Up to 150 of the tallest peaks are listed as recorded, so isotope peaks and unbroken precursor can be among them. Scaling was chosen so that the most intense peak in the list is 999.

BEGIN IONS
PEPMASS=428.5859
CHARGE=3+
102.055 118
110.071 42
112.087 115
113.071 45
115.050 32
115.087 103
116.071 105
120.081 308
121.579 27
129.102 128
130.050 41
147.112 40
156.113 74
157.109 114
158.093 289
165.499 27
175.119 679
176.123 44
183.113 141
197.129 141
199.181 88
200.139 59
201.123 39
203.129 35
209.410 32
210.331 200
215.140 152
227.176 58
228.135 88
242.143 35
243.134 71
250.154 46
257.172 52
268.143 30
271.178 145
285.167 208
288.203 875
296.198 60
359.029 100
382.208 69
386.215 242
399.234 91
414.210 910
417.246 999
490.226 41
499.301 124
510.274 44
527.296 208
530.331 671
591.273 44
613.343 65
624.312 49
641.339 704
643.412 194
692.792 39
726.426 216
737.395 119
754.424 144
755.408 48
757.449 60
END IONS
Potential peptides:
1. RQEINLIELR, 99%
Elemental formula: C55H98N18O17
Calculated monoisotopic mass: 1282.7357 Da
Share of listed intensity explained: 79%
Bond coverage: 8 of 9
Source protein: Ribonuclease E (cafA2, Q0K8K8)
Position in protein: 454-463
Taxon: Cupriavidus necator
Residues whose order the peaks leave open: R1-Q2
Fragment annotation:
102.055	immonium E
112.087	immonium R-NH3
157.109	y1-H2O
158.093	y1-NH3
175.119	y1
176.123	y1 isotope
199.181	LI-CO internal
200.139	IN-CO internal
215.140	EI-CO internal
227.176	LI internal
228.135	IN internal
243.134	EI internal
257.172	a2
268.143	b2-NH3
271.178	y2-NH3
285.167	b2
288.203	y2
386.215	a3
399.234	y3-H2O
414.210	b3
417.246	y3
499.301	a4
527.296	b4
530.331	y4
613.343	a5
624.312	b5-NH3
641.339	b5
643.412	y5
726.426	a6
737.395	b6-NH3
754.424	b6

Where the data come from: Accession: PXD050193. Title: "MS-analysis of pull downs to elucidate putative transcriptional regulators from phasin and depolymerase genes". The sample material stems from Cupriavidus necator H16. Sample conditions: strain: Re2058/pCB113 (derived from H16); material: promoter pull-down eluate from crude protein extract; medium: mineral salts medium with canola oil and urea; treatment: promoter DNA pull-down. Enzyme: trypsin. Spectra from Q Exactive HF. These are deconvoluted peaks, so an ion of higher charge, the precursor included, can appear at its 1+ m/z.